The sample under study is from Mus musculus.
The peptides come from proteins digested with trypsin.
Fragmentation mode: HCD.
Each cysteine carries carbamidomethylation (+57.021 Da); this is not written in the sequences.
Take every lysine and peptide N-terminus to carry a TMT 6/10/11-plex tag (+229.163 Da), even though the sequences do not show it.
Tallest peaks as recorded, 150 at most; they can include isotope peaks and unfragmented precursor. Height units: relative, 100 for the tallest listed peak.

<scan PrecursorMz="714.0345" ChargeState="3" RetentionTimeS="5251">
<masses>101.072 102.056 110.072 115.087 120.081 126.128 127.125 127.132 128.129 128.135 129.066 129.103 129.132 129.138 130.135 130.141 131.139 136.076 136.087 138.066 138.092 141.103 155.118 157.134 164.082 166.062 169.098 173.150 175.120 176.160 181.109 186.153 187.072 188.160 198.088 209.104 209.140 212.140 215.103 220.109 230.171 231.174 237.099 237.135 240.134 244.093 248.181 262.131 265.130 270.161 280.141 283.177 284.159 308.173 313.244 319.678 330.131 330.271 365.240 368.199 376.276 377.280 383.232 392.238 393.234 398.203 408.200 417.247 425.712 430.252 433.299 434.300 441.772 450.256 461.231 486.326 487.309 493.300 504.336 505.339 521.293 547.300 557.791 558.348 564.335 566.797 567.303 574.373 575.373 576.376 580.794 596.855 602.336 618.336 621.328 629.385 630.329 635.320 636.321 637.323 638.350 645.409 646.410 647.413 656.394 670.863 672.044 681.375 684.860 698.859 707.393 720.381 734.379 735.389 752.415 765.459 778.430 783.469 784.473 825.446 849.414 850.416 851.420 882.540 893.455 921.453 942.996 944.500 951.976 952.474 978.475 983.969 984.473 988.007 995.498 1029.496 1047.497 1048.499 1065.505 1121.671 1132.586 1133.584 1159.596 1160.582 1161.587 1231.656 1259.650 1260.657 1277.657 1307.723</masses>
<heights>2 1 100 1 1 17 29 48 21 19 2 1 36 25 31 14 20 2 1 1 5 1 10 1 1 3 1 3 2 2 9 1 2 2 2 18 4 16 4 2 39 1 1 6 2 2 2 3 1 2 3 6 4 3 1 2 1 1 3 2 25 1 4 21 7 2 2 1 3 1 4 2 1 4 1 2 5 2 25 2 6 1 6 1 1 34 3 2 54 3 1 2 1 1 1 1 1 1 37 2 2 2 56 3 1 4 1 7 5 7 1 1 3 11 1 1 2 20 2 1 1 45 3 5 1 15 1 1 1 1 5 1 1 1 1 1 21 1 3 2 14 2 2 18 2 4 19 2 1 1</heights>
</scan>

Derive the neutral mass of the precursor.
The m/z less the proton mass (1.00728), all multiplied by 3, is 2139.082 Da.

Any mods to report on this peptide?
Yes, it has phosphorylation on S9.

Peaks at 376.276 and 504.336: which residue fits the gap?
For a gap of 128.060, the match is glutamine (Q), with residue mass 128.059.

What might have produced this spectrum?
YGADVDAGS[Phospho]IVHAAQK
Confidence in the match: 99%

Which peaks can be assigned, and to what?
376.276 (y1); 504.336 (y2); 575.373 (y3); 646.410 (y4); 783.469 (y5); 392.238 (y5(2+)); 882.540 (y6); 441.772 (y6(2+)); 393.234 (b1); 450.256 (b2); 521.293 (b3); 636.321 (b4); 735.389 (b5); 850.416 (b6); 921.453 (b7); 978.475 (b8); 486.326 (y2-H2O); 487.309 (y2-NH3); 558.348 (y3-NH3); 629.385 (y4-NH3); 1121.671 (y9-H3PO4); 596.855 (y10-H3PO4(2+)); 1307.723 (y11-H3PO4); 825.446 (y15-H3PO4(2+)); 1047.497 (b9-H3PO4); 1160.582 (b10-H3PO4); 1259.650 (b11-H3PO4); 698.859 (b12-H3PO4(2+)); 734.379 (b13-H3PO4(2+)); 365.240 (a1); 493.300 (a3); 707.393 (a5); 893.455 (a7); 681.375 (parent-H3PO4(3+)); 129.066 (int. GA); 181.109 (int. HA-CO); 187.072 (int. AD); 209.104 (int. HA); 209.140 (int. VH-CO); 215.103 (int. DV); 237.135 (int. VH); 244.093 (int. GAD); 280.141 (int. HAA); 308.173 (int. VHA); 330.131 (int. DVD); 408.200 (int. HAAQ); 101.072 (Imm-Q); 110.072 (Imm-H); 136.076 (Imm-Y); 230.171 (cleaved tag); 126.128 (reporter ion); 127.125 (reporter ion); 127.132 (reporter ion); 128.129 (reporter ion); 128.135 (reporter ion); 129.132 (reporter ion); 129.138 (reporter ion); 130.135 (reporter ion); 130.141 (reporter ion); 131.139 (reporter ion); 231.174 (cleaved tag iso1); 377.280 (y1 iso1); 505.339 (y2 iso1); 576.376 (y3 iso1); 637.323 (b4 iso1); 647.413 (y4 iso1); 784.473 (y5 iso1); 851.420 (b6 iso1); 1048.499 (b9-H3PO4 iso1); 1161.587 (b10-H3PO4 iso1); 1260.657 (b11-H3PO4 iso1)

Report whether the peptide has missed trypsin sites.
None.

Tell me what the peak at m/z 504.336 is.
The m/z 504.336 peak is y2, meaning the last 2 residues (QK), charge 1+.